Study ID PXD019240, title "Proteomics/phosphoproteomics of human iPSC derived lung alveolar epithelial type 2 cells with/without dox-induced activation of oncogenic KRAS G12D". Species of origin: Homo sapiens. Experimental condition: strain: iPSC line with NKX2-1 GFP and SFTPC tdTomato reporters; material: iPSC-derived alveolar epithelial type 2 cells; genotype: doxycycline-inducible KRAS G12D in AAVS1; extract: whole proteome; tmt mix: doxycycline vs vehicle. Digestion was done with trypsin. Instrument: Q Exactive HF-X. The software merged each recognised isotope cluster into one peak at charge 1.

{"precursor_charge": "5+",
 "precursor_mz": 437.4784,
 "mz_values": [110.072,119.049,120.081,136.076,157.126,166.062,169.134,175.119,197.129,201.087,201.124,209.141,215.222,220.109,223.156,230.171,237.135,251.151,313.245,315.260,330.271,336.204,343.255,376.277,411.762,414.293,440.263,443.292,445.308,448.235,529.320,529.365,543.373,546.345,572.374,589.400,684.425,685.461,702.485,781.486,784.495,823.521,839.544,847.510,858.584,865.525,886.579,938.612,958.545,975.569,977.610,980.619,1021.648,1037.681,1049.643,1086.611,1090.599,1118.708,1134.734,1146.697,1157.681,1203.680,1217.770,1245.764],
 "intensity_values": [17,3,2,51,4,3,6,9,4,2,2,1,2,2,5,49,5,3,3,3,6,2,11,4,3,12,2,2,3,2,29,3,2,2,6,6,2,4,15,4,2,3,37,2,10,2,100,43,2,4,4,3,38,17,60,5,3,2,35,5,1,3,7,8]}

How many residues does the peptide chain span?
Residue count: 13.

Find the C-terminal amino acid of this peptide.
It is arginine (R).

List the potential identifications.
[TMT6plex]-LADK[TMT6plex]YPVVHIGK[TMT6plex]R [99%]

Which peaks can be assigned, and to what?
b4 at 886.579 | b5 at 1049.643 | immonium Y at 136.076 | cleaved tag at 230.171 | y6 at 938.612 | a5 at 1021.648 | y5 at 839.544 | y8 at 1134.734 | b3 at 529.320 | immonium H at 110.072 | y7 at 1037.681 | y4 at 702.485 | b2 at 414.293 | b1 at 343.255 | a4 at 858.584 | y1 at 175.119 | b7 at 1245.764 | a7 at 1217.770 | int(PV-28) at 169.134 | y3-17 at 572.374 | y3 at 589.400 | b6 at 1146.697 | int(VH) at 237.135 | int(HI-28) at 223.156 | y4-17 at 685.461 | int(PV) at 197.129 | a1 at 315.260 | int(HI) at 251.151 | y5-17^2+ at 411.762 | int(PVVHI) at 546.345 | a6 at 1118.708 | int(VVH) at 336.204 | int(VH-28) at 209.141